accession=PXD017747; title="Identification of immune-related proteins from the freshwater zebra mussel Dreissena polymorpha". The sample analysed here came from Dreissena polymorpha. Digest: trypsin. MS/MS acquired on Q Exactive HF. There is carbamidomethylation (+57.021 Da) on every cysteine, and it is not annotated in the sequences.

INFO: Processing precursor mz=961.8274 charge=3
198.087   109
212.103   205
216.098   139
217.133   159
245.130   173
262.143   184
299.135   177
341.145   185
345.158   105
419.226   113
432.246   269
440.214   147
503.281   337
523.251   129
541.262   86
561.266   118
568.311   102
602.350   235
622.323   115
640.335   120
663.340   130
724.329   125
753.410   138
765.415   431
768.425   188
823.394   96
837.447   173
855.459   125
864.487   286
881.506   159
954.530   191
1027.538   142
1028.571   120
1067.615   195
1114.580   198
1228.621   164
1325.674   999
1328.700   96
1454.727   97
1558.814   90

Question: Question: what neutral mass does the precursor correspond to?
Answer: Neutral mass: 2882.460 Da; formula: (m/z − 1.00728) × 3.

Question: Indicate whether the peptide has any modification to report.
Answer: No, none to report.

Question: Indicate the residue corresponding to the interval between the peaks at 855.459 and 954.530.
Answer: It works out to 99.071, which fits valine (V) (residue mass 99.068).

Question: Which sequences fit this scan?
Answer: SVKPGADVTVLFNTEPNSYVYVAGLDK - secure

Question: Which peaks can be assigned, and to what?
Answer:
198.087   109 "int. NT-H2O"
212.103   205 "int. PN"
216.098   139 "int. NT"
217.133   159 "?"
245.130   173 "?"
262.143   184 "y2"
299.135   177 "int. PNS"
341.145   185 "int. EPN"
345.158   105 "?"
419.226   113 "b9-H2O^2"
432.246   269 "y4"
440.214   147 "int. PGADV"
503.281   337 "y5"
523.251   129 "?"
541.262   86 "int. PGADVT"
561.266   118 "int. PNSYV"
568.311   102 "?"
602.350   235 "y6"
622.323   115 "?"
640.335   120 "?"
663.340   130 "y12^2"
724.329   125 "int. PNSYVY"
753.410   138 "?"
765.415   431 "y7"
768.425   188 "?"
823.394   96 "?"
837.447   173 "b9-H2O"
855.459   125 "b9"
864.487   286 "y8"
881.506   159 "?"
954.530   191 "b10"
1027.538   142 "y9"
1028.571   120 "?"
1067.615   195 "b11"
1114.580   198 "y10"
1228.621   164 "y11"
1325.674   999 "y12"
1328.700   96 "?"
1454.727   97 "y13"
1558.814   90 "b15"

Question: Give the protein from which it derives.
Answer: Alpha-2-macroglobulin bait region domain-containing protein (DPMN_178341, A0A9D4EAQ3), residues 16 to 42.

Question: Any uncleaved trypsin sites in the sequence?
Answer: Zero missed sites.

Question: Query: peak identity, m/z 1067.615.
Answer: At m/z 1067.615: b11, corresponding to the first 11 residues (SVKPGADVTVL), charge 1+.